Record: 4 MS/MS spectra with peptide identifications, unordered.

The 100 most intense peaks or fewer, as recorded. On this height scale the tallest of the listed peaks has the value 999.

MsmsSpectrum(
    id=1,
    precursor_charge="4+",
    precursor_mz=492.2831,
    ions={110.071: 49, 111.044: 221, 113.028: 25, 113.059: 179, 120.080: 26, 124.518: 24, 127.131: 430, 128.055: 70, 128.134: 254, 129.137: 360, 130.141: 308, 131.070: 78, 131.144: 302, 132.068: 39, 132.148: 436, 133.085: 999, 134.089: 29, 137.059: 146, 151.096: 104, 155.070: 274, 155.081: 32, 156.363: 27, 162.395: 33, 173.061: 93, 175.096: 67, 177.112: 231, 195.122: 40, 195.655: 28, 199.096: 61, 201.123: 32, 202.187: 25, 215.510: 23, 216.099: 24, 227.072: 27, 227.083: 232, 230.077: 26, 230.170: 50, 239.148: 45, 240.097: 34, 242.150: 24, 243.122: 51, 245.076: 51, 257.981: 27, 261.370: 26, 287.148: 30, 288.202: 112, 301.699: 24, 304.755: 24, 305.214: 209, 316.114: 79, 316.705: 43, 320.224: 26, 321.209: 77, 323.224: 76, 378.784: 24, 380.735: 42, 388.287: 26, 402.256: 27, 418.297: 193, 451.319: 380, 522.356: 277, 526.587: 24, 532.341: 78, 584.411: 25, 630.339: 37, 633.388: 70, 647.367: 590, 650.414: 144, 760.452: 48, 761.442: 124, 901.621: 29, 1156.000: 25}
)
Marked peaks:
mz,ion
451.319,y1 +K(tmtpro)
522.356,y2 +A
650.414,y3 +Q
418.297,b1 +(tmtpro)-L
532.341,b2 +N
647.367,b3 +D
760.452,b4 +L
633.388,y3-NH3
761.442,y4-NH3
630.339,b3-NH3
316.114,int. EDA
305.214,tag ion
127.131,reporter
128.134,reporter
129.137,reporter
130.141,reporter
131.144,reporter
132.148,reporter
Leading candidate: (tmtpro)-LNDLEDALQQAK(tmtpro)
Certainty: confident, 99%
Alternatives: -
Modifications: a TMTpro tag on the N-terminus and a TMTpro tag on K12; Share of listed intensity explained: 51%; Protein match: Keratin, type II cytoskeletal 1 (KRT1, P04264); Precursor neutral mass: 1965.103 Da

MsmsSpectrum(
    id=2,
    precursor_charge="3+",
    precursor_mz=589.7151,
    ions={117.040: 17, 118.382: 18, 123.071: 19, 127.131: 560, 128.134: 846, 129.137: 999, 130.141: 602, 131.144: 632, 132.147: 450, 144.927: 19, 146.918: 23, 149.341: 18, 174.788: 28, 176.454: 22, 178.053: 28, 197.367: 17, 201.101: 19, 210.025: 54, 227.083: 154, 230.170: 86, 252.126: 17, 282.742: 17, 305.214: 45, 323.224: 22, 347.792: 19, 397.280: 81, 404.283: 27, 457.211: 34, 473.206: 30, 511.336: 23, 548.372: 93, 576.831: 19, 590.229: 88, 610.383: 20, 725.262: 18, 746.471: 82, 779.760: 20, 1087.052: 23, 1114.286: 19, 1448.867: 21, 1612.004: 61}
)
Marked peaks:
mz,ion
548.372,y2 +PK(tmtpro)
746.471,y4 +PT
404.283,b1 +(tmtpro)-V
511.336,b4++ +NAK(tmtpro)
610.383,b6++ +PT
305.214,tag ion
127.131,reporter
128.134,reporter
129.137,reporter
130.141,reporter
131.144,reporter
132.147,reporter
Leading candidate: (tmtpro)-VNAK(tmtpro)PTPK(tmtpro)
Certainty: probable, 90%
Alternatives: -
Modifications: a TMTpro tag on the N-terminus, a TMTpro tag on K4 and a TMTpro tag on K8; Share of listed intensity explained: 81%; Precursor neutral mass: 1766.123 Da

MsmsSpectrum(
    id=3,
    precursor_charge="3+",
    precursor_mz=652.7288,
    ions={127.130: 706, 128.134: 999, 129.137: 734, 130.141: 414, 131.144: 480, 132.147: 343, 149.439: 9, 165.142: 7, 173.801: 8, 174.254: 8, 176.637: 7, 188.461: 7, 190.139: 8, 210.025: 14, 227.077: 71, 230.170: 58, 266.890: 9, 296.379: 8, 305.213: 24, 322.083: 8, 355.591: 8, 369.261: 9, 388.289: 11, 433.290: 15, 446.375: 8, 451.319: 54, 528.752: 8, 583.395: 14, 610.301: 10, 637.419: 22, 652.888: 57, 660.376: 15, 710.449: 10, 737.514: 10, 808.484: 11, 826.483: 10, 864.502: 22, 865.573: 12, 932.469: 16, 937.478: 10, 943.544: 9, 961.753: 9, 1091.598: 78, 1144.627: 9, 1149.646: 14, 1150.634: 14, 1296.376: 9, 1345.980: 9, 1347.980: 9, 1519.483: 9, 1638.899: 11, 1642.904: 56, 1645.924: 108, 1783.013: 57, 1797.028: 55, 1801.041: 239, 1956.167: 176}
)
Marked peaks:
mz,ion
451.319,y1 +K(tmtpro)
637.419,y3 +SV
808.484,y5 +GN
1091.598,y8 +PGE
737.514,b1 +(tmtpro)-K(tmtpro)
369.261,b1++
865.573,b2 +Q
433.290,b2++
660.376,b7++
1956.167,precursor
305.213,tag ion
127.130,reporter
128.134,reporter
129.137,reporter
130.141,reporter
131.144,reporter
132.147,reporter
Leading candidate: (tmtpro)-K(tmtpro)QPGEGNSVK(tmtpro)
Certainty: confident, 99%
Alternatives: -
Modifications: a TMTpro tag on the N-terminus, a TMTpro tag on K1 and a TMTpro tag on K10; Share of listed intensity explained: 80%; Precursor neutral mass: 1955.165 Da

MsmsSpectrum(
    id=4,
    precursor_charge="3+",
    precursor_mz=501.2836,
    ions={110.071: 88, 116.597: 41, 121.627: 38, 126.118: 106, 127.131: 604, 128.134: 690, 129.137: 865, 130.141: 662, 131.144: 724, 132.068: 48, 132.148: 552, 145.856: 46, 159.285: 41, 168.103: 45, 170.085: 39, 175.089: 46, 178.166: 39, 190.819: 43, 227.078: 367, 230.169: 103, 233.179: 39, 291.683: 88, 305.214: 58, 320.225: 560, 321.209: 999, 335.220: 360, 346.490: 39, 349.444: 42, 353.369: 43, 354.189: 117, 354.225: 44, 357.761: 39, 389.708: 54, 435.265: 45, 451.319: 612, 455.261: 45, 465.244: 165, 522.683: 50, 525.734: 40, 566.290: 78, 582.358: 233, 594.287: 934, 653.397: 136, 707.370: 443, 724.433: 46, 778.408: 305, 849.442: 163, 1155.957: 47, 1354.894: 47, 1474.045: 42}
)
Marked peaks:
mz,ion
451.319,y1 +K(tmtpro)
582.358,y2 +M
291.683,y2++
653.397,y3 +A
724.433,y4 +A
465.244,b1 +(tmtpro)-C(cam)
594.287,b2 +E
707.370,b3 +L
778.408,b4 +A
849.442,b5 +A
566.290,a2
305.214,tag ion
126.118,reporter
127.131,reporter
128.134,reporter
129.137,reporter
130.141,reporter
131.144,reporter
132.148,reporter
Leading candidate: (tmtpro)-C(cam)ELAAAMK(tmtpro)
Certainty: confident, 99%
Alternatives: -
Modifications: a TMTpro tag on the N-terminus, carbamidomethylation on C1 and a TMTpro tag on K8; Share of listed intensity explained: 67%; Protein match: Lysozyme C (LYZ, P00698); Precursor neutral mass: 1500.829 Da

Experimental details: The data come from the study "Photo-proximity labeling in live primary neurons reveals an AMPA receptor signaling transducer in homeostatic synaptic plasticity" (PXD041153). The biological material was derived from Rattus norvegicus. Photo-proximity labeling with antibody-conjugated flavin photocatalysts was used in live primary rat neurons to biotinylate and recover proteins near the GluA1 subunit of AMPA receptors. Enriched proteins were quantified by TMT multiplexed proteomics to find interactors, leading to a calcium sensor involved in homeostatic plasticity. Digestion: trypsin. Data were collected on Orbitrap Exploris 480. Fragment peaks have been charge-reduced to 1+ wherever their charge could be determined.